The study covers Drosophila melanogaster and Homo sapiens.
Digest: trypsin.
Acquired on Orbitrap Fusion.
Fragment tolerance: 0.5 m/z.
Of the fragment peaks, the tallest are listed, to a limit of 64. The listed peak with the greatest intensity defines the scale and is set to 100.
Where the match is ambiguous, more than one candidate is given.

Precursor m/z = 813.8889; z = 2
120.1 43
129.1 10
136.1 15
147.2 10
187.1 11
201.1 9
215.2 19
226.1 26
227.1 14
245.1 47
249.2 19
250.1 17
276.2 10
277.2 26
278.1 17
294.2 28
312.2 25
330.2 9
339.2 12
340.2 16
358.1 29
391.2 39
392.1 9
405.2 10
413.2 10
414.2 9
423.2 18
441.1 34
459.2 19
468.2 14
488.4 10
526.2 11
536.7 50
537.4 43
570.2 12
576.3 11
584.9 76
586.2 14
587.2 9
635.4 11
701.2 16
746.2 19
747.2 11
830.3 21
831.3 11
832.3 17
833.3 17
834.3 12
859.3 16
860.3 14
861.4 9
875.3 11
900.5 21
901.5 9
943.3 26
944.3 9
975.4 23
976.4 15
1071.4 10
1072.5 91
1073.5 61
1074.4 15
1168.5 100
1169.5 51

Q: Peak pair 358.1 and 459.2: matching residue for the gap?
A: They sit 101.1 apart, and that matches threonine (T) (residue mass 101.0).

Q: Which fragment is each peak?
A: 147.2 [y1], 294.2 [y2], 423.2 [y3], 570.2 [y4], 701.2 [y5], 830.3 [y6], 943.3 [y7], 1071.4 [y8], 536.7 [y8++], 1168.5 [y9], 584.9 [y9++], 635.4 [y10++], 245.1 [b2], 358.1 [b3], 459.2 [b4], 129.1 [y1-H2O], 276.2 [y2-H2O], 277.2 [y2-NH3], 405.2 [y3-H2O], 340.2 [b3-H2O], 441.1 [b4-H2O], 330.2 [a3], 120.1 [immonium F], 831.3 [y6 13C], 944.3 [y7 13C], 1169.5 [y9 13C]

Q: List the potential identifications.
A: EDLTPQIEMFEFK (0.99)

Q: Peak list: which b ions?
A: b2, b3 and b4.